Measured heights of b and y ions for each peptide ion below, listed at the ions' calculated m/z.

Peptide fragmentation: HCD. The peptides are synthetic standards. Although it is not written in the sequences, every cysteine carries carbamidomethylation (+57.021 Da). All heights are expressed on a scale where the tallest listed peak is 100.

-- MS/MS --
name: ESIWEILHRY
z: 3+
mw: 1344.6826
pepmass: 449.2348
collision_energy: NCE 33
|m/z|Relative intensity|assignment|
|:---|:---|:---|
|588.325|100|y_4|
|701.409|95|y_5|
|830.452|74|y_6|
|475.241|65|y_3|
|508.769|58|y_7^2+|
|294.666|20|y_4^2+|
|338.182|19|y_2|
|415.730|18|y_6^2+|
|1016.531|17|y_7|
|238.124|14|y_3^2+|
|351.208|8|y_5^2+|
|182.081|8|y_1|

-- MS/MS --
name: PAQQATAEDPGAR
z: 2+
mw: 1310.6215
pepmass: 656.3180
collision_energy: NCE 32
|m/z|Relative intensity|assignment|
|:---|:---|:---|
|400.230|100|y_4|
|816.385|29|y_8|
|887.422|28|y_9|
|297.156|26|b_3|
|1015.480|15|y_10|
|425.214|13|b_4|
|715.337|13|y_7|
|912.406|11|b_9|
|644.300|10|y_6|
|1214.576|10|y_12|
|169.097|7|b_2|
|496.251|6|b_5|
|175.119|4|y_1|
|515.257|4|y_5|

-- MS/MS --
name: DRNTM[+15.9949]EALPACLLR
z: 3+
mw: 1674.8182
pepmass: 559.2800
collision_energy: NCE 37
|m/z|Relative intensity|assignment|
|:---|:---|:---|
|729.408|100|y_6|
|763.304|29|b_6|
|834.341|26|b_7|
|365.207|24|y_6^2+|
|632.355|23|y_5|
|175.119|20|y_1|
|561.318|16|y_4|
|382.156|12|b_6^2+|
|634.261|9|b_5|
|487.226|9|b_4|
|842.492|8|y_7|
|947.425|5|b_8|
|317.634|5|b_5^2+|
|386.178|4|b_3|
|288.203|4|y_2|
|401.287|4|y_3|
|417.674|2|b_7^2+|
|272.135|2|b_2|
|913.529|2|y_8|
|558.261|1|b_10^2+|
|1042.571|1|y_9|

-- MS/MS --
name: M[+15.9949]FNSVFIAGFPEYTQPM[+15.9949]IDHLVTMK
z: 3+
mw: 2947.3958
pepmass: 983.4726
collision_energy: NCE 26
|m/z|Relative intensity|assignment|
|:---|:---|:---|
|983.466|100|b_9|
|983.476|100|y_16^2+|
|909.942|77|y_15^2+|
|1200.612|66|y_10|
|1047.505|50|y_18^2+|
|295.111|50|b_2|
|1177.582|45|y_20^2+|
|1011.987|36|y_17^2+|
|409.154|36|b_3|
|1104.047|26|y_19^2+|
|1818.876|21|y_15|
|379.201|21|y_3|
|600.809|19|y_10^2+|
|496.186|17|b_4|
|1328.670|16|y_11|
|1270.632|13|y_22^2+|
|1327.653|13|y_23^2+|
|595.254|13|b_5|
|1336.132|13|b_23^2+|
|728.412|11|y_6|
|843.439|10|y_7|
|1429.718|10|y_12|
|742.323|8|b_6|
|1103.559|8|y_9|
|855.407|7|b_7|
|278.153|7|y_2|
|147.113|7|y_1|